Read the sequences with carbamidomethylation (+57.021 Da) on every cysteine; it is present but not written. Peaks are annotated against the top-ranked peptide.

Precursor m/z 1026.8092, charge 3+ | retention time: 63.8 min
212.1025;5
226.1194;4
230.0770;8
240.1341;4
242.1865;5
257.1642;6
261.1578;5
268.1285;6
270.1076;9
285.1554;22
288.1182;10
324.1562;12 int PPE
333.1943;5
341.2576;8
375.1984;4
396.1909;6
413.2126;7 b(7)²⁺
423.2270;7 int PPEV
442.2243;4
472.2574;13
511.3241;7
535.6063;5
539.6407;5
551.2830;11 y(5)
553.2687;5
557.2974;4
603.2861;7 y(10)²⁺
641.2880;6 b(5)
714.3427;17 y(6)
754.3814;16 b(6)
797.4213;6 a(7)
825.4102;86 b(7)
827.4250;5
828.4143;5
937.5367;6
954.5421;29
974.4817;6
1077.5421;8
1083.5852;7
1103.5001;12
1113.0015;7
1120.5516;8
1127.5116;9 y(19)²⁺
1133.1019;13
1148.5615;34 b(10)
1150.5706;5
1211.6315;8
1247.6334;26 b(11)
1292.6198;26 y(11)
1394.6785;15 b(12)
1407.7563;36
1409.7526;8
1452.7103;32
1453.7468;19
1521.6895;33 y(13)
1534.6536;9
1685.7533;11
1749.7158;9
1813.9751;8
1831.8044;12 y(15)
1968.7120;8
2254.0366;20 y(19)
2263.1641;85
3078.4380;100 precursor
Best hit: (ac)-SRPEELAPPEVFYNDSESFKYTSSTR - very likely, 90%
PTMs: acetylation on the N-terminus
Chemical formula: C136H200N34O48
Mass error: -6.4 ppm
Cleavages seen: 11 of 25
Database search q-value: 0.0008
Source protein: 18S rRNA (Guanine1575-N7)-methyltransferase (BUD23, Q5A1M9)
Neutral mass: 3077.406 Da

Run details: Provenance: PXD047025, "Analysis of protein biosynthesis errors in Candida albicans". The sample under study is from Candida albicans. The sample: strain: T0; genotype: wild type; material: cells; medium: YPD; time: exponential phase (OD 1.0-1.5). Digestion protease: trypsin. Run on Q Exactive.